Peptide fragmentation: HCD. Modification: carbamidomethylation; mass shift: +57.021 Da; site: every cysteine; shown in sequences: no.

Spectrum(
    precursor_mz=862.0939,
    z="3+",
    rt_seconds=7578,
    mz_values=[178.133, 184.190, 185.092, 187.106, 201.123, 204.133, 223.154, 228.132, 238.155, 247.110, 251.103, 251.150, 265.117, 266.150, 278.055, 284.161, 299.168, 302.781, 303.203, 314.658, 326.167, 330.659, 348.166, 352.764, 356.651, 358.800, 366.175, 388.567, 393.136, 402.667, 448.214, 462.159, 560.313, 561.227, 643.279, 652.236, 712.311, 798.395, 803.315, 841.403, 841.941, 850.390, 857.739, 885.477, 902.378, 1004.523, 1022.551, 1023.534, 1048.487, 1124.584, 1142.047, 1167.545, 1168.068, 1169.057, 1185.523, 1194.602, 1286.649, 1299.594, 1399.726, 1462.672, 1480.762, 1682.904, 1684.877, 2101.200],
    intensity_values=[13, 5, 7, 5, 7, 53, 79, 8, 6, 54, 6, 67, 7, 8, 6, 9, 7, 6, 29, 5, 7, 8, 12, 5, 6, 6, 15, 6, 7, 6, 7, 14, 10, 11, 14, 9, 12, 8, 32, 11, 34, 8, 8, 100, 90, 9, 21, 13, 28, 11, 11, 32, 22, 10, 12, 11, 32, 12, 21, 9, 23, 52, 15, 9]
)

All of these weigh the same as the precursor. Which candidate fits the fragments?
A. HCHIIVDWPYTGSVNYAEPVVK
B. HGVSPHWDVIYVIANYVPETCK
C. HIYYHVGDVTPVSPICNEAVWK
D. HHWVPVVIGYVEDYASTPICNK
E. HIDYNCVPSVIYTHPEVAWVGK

The answer is E.

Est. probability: 99%
Marked peaks: 204.133 is y2 | 303.203 is y3 | 560.313 is y5 | 885.477 is y8 | 1022.551 is y9 | 1286.649 is y11 | 1399.726 is y12 | 1682.904 is y15 | 841.941 is y15++ | 1167.545 is y20++ | 251.150 is b2 | 366.175 is b3 | 643.279 is b5 | 803.315 is b6 | 902.378 is b7 | 1185.523 is b10 | 850.390 is b14++ | 1048.487 is b18++ | 187.106 is y2-NH3 | 1004.523 is y9-H2O | 1480.762 is y13-H2O | 348.166 is b3-H2O | 841.403 is b14-H2O++ | 223.154 is a2 | 185.092 is internal PS | 265.117 is internal YT | 266.150 is internal VPS-H2O | 284.161 is internal VPS | 326.167 is internal PEV | 393.136 is internal DYN